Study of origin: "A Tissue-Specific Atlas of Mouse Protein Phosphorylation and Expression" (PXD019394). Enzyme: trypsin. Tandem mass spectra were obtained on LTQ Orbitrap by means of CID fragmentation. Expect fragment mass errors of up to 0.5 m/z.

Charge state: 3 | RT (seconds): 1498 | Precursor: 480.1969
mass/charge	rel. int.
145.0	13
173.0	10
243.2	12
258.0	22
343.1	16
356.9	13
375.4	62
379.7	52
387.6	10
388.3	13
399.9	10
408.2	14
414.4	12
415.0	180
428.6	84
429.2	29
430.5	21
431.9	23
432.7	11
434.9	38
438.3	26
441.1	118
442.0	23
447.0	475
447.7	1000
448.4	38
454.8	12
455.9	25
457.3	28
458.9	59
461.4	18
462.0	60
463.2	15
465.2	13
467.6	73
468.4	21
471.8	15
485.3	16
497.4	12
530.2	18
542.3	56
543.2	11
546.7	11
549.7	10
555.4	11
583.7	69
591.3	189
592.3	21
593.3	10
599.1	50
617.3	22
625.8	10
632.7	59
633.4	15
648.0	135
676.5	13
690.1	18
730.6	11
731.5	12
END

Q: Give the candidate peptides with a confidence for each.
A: SGIAHGS[Phospho]PS[Phospho]PPGSK 98%

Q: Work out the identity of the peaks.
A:
- 258.0: b3
- 375.4: y7 2+
- 428.6: b9-H3PO4 2+
- 447.7: precursor-H3PO4 3+
- 458.9: y8 2+
- 542.3: y11-H3PO4 2+
- 591.3: y11 2+
- 648.0: y12 2+

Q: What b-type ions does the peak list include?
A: b3.

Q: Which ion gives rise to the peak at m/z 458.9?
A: The identity of the m/z 458.9 peak is y8 2+: the last 8 residues (SPSPPGSK), charge 2+.

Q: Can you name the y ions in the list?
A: y7, y8, y11 and y12.

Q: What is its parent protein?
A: TOX high mobility group box family member 2 (Tox2, A2A472), residues 226 to 239.